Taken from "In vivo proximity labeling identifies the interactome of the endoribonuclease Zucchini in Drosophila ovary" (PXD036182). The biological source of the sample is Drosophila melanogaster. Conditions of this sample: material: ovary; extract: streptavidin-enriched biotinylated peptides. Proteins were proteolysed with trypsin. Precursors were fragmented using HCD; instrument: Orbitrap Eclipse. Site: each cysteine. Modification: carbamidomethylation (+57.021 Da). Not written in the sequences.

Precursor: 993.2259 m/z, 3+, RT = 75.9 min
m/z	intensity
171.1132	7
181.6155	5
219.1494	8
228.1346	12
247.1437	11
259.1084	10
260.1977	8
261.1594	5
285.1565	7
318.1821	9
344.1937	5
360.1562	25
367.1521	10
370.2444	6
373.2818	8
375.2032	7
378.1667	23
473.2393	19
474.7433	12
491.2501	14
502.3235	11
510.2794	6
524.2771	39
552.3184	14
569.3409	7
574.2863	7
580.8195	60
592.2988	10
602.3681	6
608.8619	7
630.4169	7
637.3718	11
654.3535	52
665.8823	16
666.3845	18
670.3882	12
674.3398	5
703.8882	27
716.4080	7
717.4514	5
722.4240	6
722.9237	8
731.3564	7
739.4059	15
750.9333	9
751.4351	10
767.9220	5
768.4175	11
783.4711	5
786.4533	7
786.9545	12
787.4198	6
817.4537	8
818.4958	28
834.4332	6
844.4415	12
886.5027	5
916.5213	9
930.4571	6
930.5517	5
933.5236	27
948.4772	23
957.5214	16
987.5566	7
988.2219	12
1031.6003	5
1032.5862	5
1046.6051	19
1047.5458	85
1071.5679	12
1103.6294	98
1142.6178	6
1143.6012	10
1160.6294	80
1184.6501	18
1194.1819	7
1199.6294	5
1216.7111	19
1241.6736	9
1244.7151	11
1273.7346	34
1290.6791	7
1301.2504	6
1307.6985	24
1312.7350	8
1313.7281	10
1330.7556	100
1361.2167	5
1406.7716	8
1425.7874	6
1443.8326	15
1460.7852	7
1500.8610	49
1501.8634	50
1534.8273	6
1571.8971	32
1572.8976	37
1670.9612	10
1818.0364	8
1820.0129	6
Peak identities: 1330.7556 y13 | 1103.6294 y10 | 1047.5458 b9 | 1160.6294 b10 | 580.8195 b10 2+ | 654.3535 b11 2+ | 1501.8634 y15 M+1 | 1500.8610 y15 | 524.2771 b9 2+ | 1572.8976 y16 M+1 | 1273.7346 y12 | 1571.8971 y16 | 818.4958 y7 | 933.5236 y8 | 703.8882 b12 2+ | 360.1562 b3-H2O | 1307.6985 b11 | 948.4772 b8 | 378.1667 b3 | 473.2393 b4-H2O | 1216.7111 y11 | 1046.6051 y9 | 666.3845 y13 2+ M+1 | 957.5214 b19-H2O 2+ | 665.8823 y13 2+ | 1443.8326 y14 | 739.4059 b13 2+ | 552.3184 y10 2+ | 491.2501 b4 | 228.1346 VAG internal | 474.7433 b8 2+ | 786.9545 y16 2+ M+1 | 637.3718 y12 2+ | 502.3235 y4 | 247.1437 FV internal | 1670.9612 y17 | 592.2988 b5 | 1143.6012 b10-NH3 | 1313.7281 y13-NH3 | 751.4351 y15 2+ M+1 | 259.1084 b2-H2O | 750.9333 y15 2+ | 318.1821 FVA internal | 260.1977 y2 | 219.1494 FV-CO internal | 722.9237 y14 2+ M+1 | 1312.7350 y13-H2O | 1818.0364 y18 | 1406.7716 b12 | 373.2818 y3 | 574.2863 b5-H2O | 987.5566 precursor-NH3 3+ | 375.2032 FVAG internal | 1290.6791 b11-NH3 | 1460.7852 b13-NH3 | 285.1565 GLGG internal | 786.4533 y16 2+ | 171.1132 VA internal | 630.4169 y5 | 608.8619 y11 2+ | 722.4240 y14 2+ | 1534.8273 b14 | 1142.6178 b10-H2O | 834.4332 b7 | 767.9220 b14 2+ | 344.1937 TNK internal | 717.4514 y6 | 261.1594 IF internal
Top hit: [+42.0106]-SFTLTNKNVIFVAGLGGIGLDTSKELLK
P(correct): 0.99
Mods: acetylation on the N-terminus
Intensity explained: 85%
Bond coverage: 23 of 27
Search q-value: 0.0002
Observed mass: 2976.656 Da
Order not shown by the fragments: S1-T3, N6-K7, L27-K28